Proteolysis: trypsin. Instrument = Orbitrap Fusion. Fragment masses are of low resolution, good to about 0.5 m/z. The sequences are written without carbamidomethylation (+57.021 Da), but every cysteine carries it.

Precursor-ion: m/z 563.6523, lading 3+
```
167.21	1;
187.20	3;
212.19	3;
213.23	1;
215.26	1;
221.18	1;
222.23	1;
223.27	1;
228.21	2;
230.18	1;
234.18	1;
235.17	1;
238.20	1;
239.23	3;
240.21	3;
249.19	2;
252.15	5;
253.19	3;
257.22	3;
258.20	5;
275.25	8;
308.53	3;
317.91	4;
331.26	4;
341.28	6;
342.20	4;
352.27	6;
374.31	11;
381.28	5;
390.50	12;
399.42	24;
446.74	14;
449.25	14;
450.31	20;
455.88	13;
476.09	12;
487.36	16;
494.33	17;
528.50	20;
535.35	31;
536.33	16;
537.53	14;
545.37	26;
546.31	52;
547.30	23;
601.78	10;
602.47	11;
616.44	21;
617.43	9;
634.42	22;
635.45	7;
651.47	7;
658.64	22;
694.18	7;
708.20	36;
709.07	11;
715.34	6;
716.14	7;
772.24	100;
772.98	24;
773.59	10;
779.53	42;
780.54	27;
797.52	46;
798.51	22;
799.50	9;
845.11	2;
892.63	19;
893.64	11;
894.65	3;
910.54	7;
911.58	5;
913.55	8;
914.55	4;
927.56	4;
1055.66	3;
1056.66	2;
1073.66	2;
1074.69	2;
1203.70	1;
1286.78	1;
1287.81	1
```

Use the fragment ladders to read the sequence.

Precursor neutral mass is 1687.935 Da (m/z 563.6523, charge state 3+).

Reading from the C-terminal end, the y series starts at water plus a proton (19.018):
y2 275.25: +256.23 = perhaps K/Q + K/Q
y3 374.31: +99.06 = V
y4 487.36: +113.05 = L/I
y5 634.42: +147.06 = perhaps F, or M(+15.99)
y6 797.52: +163.10 = Y
y7 910.54: +113.02 = L/I
y8 1073.66: +163.12 = Y
Taking the last y ion from MH+ leaves 615.28 = an unread stretch

b-ion ladder, read starting at the N-terminus, from a single proton (1.007):
b? 616.44: +615.43 = an unread stretch
b? 779.53: +163.09 = Y
b? 892.63: +113.10 = L/I
b? 1055.66: +163.03 = Y

Combined: (615.43 Da)YLY(147.06 Da)LV(256.23 Da). These steps give only the mass of each gap. Each L may be isoleucine.

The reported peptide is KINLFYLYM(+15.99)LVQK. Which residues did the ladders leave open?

- KINLF: calculated 615.374, observed 615.43
- M(+15.99): calculated 147.035, observed 147.06
- QK: calculated 256.154, observed 256.23
Its calculated mass is 1687.937 Da, and the precursor gives 1687.935.

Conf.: very high
Annotated peaks: 772.24 b12^2+, 797.52 y6, 779.53 b6, 708.20 b11^2+, 780.54 b6 13C, 399.42 y6^2+, 634.42 y5, 658.64 b10^2+, 798.51 y6 13C, 616.44 b5, 528.50 b8^2+, 892.63 b7, 487.36 y4, 446.74 b7^2+, 455.88 y7^2+, 390.50 b6^2+, 893.64 b7 13C, 374.31 y3, 601.78 b9^2+, 275.25 y2, 910.54 y7, 635.45 y5 13C, 258.20 y2-NH3, 911.58 y7 13C, 381.28 b6-H2O^2+, 317.91 y5^2+, 257.22 y2-H2O, 1055.66 b8, 1056.66 b8 13C, 1073.66 y8